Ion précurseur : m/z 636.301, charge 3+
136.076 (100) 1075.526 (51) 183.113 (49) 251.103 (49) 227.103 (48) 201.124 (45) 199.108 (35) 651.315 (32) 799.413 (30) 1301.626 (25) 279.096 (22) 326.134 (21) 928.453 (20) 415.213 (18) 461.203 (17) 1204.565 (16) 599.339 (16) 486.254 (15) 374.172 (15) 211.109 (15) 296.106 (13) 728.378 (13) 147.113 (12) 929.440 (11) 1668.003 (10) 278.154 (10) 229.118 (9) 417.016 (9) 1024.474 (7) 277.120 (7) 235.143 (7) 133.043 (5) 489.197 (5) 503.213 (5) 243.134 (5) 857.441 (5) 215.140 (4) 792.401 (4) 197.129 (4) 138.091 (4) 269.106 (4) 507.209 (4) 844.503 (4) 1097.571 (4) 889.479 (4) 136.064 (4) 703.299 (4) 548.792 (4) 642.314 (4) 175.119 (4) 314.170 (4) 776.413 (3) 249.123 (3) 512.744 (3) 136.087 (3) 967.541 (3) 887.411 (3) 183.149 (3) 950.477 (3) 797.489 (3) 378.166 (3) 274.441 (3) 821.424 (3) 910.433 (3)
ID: EVDYVPEFEAELAHMK
Confidence: 0.99
Modifications: none; Formula: C86H127N19O28S; Monoisotopic mass: 1905.8819 Da; Neutral mass: 1905.881 Da
Peak labels: 136.076 [Y immonium], 1075.526 [y9], 251.103 [internal DY-CO], 227.103 [internal PE], 201.124 [a2], 199.108 [internal PE-CO], 651.315 [y11++], 799.413 [y7], 1301.626 [y11], 279.096 [internal DY], 326.134 [b3-H2O], 928.453 [y8], 415.213 [y3], 1204.565 [y10], 599.339 [y5], 486.254 [y4], 374.172 [internal PEF], 211.109 [b2-H2O], 728.378 [y6], 147.113 [y1], 278.154 [y2], 229.118 [b2], 277.120 [internal EF], 489.197 [b4-H2O], 503.213 [internal PEFE], 243.134 [internal EL], 215.140 [internal EL-CO], 197.129 [internal VP], 269.106 [internal HM], 507.209 [b4], 703.299 [internal PEFEAE], 642.314 [y11-H2O++], 314.170 [internal AEL], 249.123 [internal EF-CO], 378.166 [internal VDY]

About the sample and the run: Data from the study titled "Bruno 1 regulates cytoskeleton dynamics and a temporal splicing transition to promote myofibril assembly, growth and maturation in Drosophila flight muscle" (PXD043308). Biological source: Drosophila melanogaster. Sample details: material: flight muscle. Proteins were proteolysed with trypsin. Mass spectrometer Q Exactive HF, fragmentation HCD.